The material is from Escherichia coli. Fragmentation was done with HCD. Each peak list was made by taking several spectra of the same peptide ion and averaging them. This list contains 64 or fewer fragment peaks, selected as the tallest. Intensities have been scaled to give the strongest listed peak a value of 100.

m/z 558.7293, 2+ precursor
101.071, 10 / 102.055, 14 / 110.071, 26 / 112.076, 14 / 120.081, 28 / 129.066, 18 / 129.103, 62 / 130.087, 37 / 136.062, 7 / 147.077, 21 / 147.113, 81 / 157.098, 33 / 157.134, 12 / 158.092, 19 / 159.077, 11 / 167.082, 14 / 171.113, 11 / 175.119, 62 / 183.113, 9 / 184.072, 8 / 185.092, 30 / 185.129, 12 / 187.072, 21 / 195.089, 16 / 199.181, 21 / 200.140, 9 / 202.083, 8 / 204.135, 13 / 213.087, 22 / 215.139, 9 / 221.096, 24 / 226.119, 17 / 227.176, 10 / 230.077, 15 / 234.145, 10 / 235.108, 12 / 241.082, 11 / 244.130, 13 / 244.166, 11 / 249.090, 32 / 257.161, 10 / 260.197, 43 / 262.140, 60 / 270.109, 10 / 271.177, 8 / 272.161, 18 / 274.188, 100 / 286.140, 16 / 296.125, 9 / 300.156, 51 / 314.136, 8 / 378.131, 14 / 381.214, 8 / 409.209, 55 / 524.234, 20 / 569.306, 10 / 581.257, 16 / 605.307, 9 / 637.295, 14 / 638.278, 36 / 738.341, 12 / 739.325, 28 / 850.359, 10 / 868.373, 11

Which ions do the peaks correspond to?
102.055 E immonium | 120.081 F immonium | 129.103 y1-H2O | 130.087 y1-NH3 | 147.113 y1 | 185.092 b2-CH4SO | 221.096 a2 | 230.077 internal GGN(deam) | 244.130 y2-H2O | 249.090 b2 | 262.140 y2 | 314.136 b3-CH4SO | 378.131 b3 | 409.209 y3 | 524.234 y4 | 581.257 y5 | 638.278 y6 | 739.325 y7 | 850.359 y8-H2O | 868.373 y8

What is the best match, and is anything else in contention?
M(ox)TETGGN(deam)FDK
ID confidence: almost certain

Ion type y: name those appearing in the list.
y1, y2, y3, y4, y5, y6, y7 and y8.

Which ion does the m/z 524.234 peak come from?
The m/z 524.234 peak is y4, meaning the last 4 residues (NFDK), charge 1+.

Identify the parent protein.
3-hydroxydecanoyl-[acyl-carrier-protein] dehydratase (fabA, P0A6Q3), residues 43 to 52.

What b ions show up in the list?
b2 and b3.